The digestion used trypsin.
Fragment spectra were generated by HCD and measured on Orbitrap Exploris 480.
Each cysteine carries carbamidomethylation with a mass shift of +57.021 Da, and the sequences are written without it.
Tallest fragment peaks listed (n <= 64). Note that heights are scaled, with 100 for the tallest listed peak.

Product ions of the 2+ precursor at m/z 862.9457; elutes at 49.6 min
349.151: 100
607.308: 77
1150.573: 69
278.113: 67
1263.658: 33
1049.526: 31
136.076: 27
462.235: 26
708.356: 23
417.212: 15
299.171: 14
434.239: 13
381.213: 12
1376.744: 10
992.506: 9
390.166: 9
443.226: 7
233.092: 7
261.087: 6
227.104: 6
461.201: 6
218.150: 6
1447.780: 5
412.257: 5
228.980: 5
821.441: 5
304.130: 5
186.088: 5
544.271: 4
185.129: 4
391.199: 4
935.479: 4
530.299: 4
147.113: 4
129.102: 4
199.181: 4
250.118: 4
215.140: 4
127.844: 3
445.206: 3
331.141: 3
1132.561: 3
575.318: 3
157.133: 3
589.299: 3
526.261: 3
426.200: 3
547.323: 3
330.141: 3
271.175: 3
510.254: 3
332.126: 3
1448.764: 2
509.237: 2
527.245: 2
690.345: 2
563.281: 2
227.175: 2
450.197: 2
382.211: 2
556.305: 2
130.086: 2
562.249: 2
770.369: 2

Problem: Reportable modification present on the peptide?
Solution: None to report.

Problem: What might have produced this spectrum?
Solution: YNALITGGNITPEYAK, 0.99

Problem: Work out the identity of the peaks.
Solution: 147.113 y1+ | 218.150 y2+ | 381.213 y3+ | 510.254 y4+ | 607.308 y5+ | 708.356 y6+ | 821.441 y7+ | 935.479 y8+ | 992.506 y9+ | 1049.526 y10+ | 1150.573 y11+ | 1263.658 y12+ | 1376.744 y13+ | 1447.780 y14+ | 278.113 b2+ | 349.151 b3+ | 462.235 b4+ | 575.318 b5+ | 129.102 y1-H2O+ | 130.086 y1-NH3+ | 589.299 y5-H2O+ | 690.345 y6-H2O+ | 1132.561 y11-H2O+ | 261.087 b2-NH3+ | 331.141 b3-H2O+ | 332.126 b3-NH3+ | 445.206 b4-NH3+ | 250.118 a2+ | 434.239 a4+ | 547.323 a5+ | 157.133 internal AL-CO | 185.129 internal AL | 186.088 internal NA | 199.181 internal LI-CO | 215.140 internal IT | 227.104 internal PE | 227.175 internal LI | 299.171 internal NAL | 330.141 internal TGGN | 390.166 internal PEY | 412.257 internal NALI | 461.201 internal PEYA | 136.076 immonium Y

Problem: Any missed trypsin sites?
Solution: Zero missed sites.

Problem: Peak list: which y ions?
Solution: y1, y2, y3, y4, y5, y6, y7, y8, y9, y10, y11, y12, y13 and y14.